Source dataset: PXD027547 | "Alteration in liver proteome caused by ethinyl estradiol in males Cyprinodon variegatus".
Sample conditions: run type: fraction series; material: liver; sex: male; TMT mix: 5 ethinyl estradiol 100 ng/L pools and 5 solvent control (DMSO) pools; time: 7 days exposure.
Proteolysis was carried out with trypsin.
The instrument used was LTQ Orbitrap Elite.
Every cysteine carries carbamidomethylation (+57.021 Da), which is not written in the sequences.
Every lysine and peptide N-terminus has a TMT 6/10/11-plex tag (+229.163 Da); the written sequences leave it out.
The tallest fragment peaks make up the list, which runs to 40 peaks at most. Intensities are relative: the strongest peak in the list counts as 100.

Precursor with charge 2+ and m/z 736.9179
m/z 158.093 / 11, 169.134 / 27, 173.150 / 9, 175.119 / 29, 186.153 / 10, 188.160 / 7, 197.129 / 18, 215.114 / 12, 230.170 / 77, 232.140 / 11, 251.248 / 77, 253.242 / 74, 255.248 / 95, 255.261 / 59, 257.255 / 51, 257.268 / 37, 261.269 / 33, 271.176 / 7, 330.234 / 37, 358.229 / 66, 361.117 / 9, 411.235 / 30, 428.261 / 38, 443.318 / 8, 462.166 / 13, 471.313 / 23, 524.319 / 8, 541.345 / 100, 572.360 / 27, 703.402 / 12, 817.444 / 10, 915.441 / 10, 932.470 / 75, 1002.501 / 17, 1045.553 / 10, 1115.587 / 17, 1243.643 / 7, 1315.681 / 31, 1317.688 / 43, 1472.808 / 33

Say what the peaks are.
y1 +R 175.119 | y2 +G 232.140 | y4 +PV 428.261 | y5 +L 541.345 | y5^2 271.176 | y9 1002.501 | y10 +I 1115.587 | b1 +Q 358.229 | b2 +I 471.313 | b3 +T 572.360 | b4 +M 703.402 | b5 +N 817.444 | b6 +D 932.470 | b7 +L 1045.553 | y1-17 158.093 | y2-17 215.114 | y4-17 411.235 | y5-17 524.319 | b6-17 915.441 | a1 330.234 | a2 443.318 | prec 1472.808 | int(PV-28) 169.134 | int(PV) 197.129 | int(MND) 361.117 | int(TMND) 462.166 | intact tag 230.170

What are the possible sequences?
  QITMNDLPVGR | high, 90%

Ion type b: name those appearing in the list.
b1, b2, b3, b4, b5, b6 and b7.